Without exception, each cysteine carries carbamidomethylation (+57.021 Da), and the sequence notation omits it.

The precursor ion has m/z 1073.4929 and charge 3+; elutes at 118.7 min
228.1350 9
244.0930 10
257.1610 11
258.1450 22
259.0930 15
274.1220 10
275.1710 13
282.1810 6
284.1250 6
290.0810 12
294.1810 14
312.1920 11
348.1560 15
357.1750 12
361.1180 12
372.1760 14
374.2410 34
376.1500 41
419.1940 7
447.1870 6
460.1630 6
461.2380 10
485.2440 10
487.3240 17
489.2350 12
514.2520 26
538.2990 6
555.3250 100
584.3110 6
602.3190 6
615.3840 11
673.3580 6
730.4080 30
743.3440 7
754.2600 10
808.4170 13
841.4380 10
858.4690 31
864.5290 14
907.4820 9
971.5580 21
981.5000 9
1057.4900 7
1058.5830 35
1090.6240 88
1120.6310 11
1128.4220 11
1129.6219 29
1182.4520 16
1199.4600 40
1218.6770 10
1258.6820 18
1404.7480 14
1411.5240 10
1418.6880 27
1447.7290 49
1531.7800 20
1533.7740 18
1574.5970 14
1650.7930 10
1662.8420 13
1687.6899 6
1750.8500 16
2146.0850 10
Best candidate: YMNCGQTCIAPDYILCEASLQDQIVQK
Assignment confidence: near certain
Molecular formula: C136H216N36O46S4
Monoisotopic mass: 3217.4552 Da
Precursor mass error: +0.5 ppm
Matched intensity: 48%
Backbone bonds with an ion: 17 of 26
Protein: Aldehyde dehydrogenase family 3 member A2 (Aldh3a2, A0A8I6AF13)
Location: 311-337
Taxon: Rattus norvegicus
Fragment matches: 275.1710 y2; 374.2410 y3; 487.3240 y4; 615.3840 y5; 730.4080 y6; 858.4690 y7; 971.5580 y8; 1058.5830 y9; 1129.6219 y10; 1258.6820 y11; 1418.6880 y12; 1531.7800 y13; 754.2600 b6; 1128.4220 b9; 1199.4600 b10; 1411.5240 b12; 1574.5970 b13; 1687.6899 b14; 257.1610 y2-H2O; 258.1450 y2-NH3; 841.4380 y7-NH3; 1182.4520 b10-NH3; 284.1250 int APD; 357.1750 int LQD; 361.1180 int CEA; 376.1500 int PDY; 447.1870 int APDY; 460.1630 int NCGQ; 489.2350 int PDYI; 602.3190 int PDYIL
Looks chimeric with: LAPITSDPTEAAAVGAVEASFK, charge 2, m/z 1073.06; its peaks: 282.1810 b3; 294.1810 y2; 808.4170 y8; 907.4820 y9; 1750.8500 y18

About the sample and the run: Organism: Rattus norvegicus. Proteolysis: trypsin. Data were collected on Q Exactive.